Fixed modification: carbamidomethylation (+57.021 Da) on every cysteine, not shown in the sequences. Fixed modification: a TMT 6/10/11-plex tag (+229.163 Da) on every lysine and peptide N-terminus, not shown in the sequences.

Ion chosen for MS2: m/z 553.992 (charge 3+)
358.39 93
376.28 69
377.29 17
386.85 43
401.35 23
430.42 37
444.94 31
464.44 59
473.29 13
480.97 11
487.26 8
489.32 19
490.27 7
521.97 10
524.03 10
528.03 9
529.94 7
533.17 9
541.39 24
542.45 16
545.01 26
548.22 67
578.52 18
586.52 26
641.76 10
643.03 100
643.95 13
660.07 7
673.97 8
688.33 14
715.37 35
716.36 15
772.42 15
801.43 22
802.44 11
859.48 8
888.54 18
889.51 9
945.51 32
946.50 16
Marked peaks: y4 2+ at 358.39; y1 at 376.28; y1 M+1 at 377.29; y5 2+ at 386.85; b6 2+ at 401.35; y6 2+ at 430.42; b7 2+ at 444.94; b8-H2O 2+ at 464.44; b8 2+ at 473.29; y7 2+ at 487.26; y2 at 489.32; y2 M+1 at 490.27; b9 2+ at 521.97; precursor-H2O 3+ at 548.22; b10 2+ at 586.52; b11 2+ at 643.03; b5 at 688.33; y4 at 715.37; y4 M+1 at 716.36; y5 at 772.42; b6 at 801.43; b6 M+1 at 802.44; y6 at 859.48; b7 at 888.54; b7 M+1 at 889.51; b8 at 945.51; b8 M+1 at 946.50
ID: VSSGQISGPEIK
Reliability: 99%
Modifications: only the fixed ones | Molecular formula: C67[13C]8H128N16[15N]2O23 | Monoisotopic mass: 1658.9609 Da | Explained intensity: 83% | Bonds covered: 7 of 11 | Protein: AHNAK nucleoprotein (Ahnak, A0ABK0LFP9) | Neutral mass: 1658.954 Da | Residues whose order the peaks leave open: V1-Q5

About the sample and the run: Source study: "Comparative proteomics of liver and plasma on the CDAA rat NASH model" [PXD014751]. Species of origin: Rattus norvegicus. The sample: strain: Han Wistar (RjHan:WI); time: 12 weeks on diet; diet: CDAA and CSAA animals mixed in one TMT plex. Proteolytic enzyme: trypsin. Instrument: Orbitrap Fusion Lumos; fragmentation: CID. MS2 resolution: low (0.5 m/z tolerance).